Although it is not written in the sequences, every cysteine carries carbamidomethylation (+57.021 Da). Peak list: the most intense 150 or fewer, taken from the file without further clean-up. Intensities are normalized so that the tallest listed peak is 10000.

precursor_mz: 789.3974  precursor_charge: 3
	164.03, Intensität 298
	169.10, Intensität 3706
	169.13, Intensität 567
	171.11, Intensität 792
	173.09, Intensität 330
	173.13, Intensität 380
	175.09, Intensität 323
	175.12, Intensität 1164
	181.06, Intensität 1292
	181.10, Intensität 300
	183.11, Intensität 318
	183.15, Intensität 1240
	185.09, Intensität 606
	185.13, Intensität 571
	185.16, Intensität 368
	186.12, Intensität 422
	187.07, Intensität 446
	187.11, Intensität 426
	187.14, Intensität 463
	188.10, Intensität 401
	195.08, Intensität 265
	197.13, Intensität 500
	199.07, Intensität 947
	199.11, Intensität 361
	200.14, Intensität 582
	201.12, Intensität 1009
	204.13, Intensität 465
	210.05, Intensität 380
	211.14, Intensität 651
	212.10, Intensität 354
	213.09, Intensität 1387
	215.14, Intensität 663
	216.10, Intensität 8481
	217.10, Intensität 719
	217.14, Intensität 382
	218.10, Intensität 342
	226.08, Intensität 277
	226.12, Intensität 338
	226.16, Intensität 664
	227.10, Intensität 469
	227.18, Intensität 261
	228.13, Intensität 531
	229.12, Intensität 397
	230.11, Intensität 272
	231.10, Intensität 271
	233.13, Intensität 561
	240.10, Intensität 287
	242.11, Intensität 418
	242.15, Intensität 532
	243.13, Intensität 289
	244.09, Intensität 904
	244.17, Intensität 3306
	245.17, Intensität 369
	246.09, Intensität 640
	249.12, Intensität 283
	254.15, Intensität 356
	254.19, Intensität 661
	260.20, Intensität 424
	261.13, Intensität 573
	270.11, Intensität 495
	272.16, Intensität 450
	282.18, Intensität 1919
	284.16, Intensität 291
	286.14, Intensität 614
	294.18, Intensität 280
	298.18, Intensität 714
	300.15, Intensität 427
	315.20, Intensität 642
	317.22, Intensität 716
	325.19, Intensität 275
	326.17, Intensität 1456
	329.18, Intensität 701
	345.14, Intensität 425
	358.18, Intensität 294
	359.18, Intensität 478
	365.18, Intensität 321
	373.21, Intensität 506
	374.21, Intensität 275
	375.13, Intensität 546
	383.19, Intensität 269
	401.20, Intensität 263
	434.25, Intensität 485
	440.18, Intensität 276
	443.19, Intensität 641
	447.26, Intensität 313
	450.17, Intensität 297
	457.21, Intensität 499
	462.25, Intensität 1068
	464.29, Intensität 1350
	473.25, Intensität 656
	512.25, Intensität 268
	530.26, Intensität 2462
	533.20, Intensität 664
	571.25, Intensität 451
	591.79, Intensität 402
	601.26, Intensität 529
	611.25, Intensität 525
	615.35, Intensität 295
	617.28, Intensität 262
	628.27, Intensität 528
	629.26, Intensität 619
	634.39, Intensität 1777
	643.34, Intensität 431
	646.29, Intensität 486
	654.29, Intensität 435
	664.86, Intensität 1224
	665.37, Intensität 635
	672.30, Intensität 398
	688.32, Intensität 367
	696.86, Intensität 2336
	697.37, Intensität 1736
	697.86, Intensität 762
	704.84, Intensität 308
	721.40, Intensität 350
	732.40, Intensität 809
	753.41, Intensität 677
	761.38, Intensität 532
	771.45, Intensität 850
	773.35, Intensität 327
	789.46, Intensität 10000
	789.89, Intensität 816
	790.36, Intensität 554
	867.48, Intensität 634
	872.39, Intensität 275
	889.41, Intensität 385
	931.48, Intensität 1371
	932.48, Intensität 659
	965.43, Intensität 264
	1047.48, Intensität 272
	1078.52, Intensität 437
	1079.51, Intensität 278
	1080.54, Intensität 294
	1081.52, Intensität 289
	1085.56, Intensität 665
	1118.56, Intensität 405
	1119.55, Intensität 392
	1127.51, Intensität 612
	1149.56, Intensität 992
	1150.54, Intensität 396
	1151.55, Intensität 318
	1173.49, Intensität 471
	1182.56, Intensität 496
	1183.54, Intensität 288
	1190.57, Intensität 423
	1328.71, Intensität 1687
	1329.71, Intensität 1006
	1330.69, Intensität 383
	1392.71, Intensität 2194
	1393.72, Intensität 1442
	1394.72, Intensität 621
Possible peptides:
#1 SQIGTENMIPIGGHPQM(ox)MIAPK - tentative, 50%
#2 SQIGTENMIPIGGHPQMM(ox)IAPK - tentative, 40%
The doubt is over which residue is modified.
Taxon: Caenorhabditis elegans; Observed mass: 2365.170 Da
Fragment ions under the best match: b2 at 216.10; y2 at 244.17; y13^2 at 696.86; y13 at 1392.71; internal-IAP at 282.18; y13^2 M+1 at 697.37; y13-CH4SO at 1328.71; y13 M+1 at 1393.72; y8 at 931.48; y13-CH4SO^2 at 664.86; internal-PIGGH at 462.25; y13-CH4SO M+1 at 1329.71; b2-NH3 at 199.07; b2 M+1 at 217.10; y3-NH3 at 298.18; b3 at 329.18; y14^2 at 753.41; y2-H2O at 226.16; y8 M+1 at 932.48; y3 at 315.20; y13 M+2 at 1394.72; internal-ENM at 375.13; internal-IGG at 228.13; y11 at 1182.56; internal-NMI at 359.18; internal-IGT at 272.16; internal-TEN at 345.14; y11^2 at 591.79; a2 at 188.10; y2 M+1 at 245.17; internal-PQM(ox)MIA at 688.32; internal-IGT-H2O at 254.15; y14-CH4SO^2 at 721.40; internal-PIGG at 325.19; internal-IGTE at 401.20; internal-PQM(ox)MI at 617.28

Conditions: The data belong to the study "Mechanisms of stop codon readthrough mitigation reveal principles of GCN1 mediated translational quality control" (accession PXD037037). The study covers Caenorhabditis elegans and Homo sapiens. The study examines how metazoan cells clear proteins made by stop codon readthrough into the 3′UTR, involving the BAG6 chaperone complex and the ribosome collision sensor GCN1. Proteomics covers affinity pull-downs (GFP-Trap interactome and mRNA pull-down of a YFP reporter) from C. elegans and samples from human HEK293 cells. Protease for the digest: trypsin. These are HCD spectra acquired on Q Exactive HF.